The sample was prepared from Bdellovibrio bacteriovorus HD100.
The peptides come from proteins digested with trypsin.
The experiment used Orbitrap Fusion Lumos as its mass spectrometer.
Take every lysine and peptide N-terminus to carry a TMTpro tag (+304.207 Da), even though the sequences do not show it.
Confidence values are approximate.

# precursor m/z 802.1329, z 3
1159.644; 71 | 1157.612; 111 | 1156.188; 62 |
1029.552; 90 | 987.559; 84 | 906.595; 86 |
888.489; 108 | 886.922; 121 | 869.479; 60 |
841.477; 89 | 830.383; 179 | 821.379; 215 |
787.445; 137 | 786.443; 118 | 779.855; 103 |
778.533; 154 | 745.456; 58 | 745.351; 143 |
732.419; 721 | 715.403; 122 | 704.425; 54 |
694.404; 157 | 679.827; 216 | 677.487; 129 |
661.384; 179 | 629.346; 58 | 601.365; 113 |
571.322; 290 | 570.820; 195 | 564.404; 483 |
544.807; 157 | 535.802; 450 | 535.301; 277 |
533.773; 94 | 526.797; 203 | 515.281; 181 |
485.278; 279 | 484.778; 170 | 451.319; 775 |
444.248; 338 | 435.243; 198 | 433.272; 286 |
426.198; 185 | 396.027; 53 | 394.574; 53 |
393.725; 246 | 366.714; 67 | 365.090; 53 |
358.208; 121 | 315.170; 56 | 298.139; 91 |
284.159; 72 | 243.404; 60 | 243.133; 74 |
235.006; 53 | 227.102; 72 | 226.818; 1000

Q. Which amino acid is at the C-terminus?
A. It is lysine (K).

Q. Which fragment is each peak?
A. 451.319 [y1], 564.404 [y2], 677.487 [y3], 778.533 [y4], 906.595 [y5], 661.384 [b3], 732.419 [b4], 1029.552 [b7], 1157.612 [b8], 704.425 [a4], 298.139 [internal APE], 426.198 [internal QAPE]

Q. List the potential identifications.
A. LDQAPEAQVELQTLIK
Match confidence: 0.99

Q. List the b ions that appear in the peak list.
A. b3, b4, b7 and b8.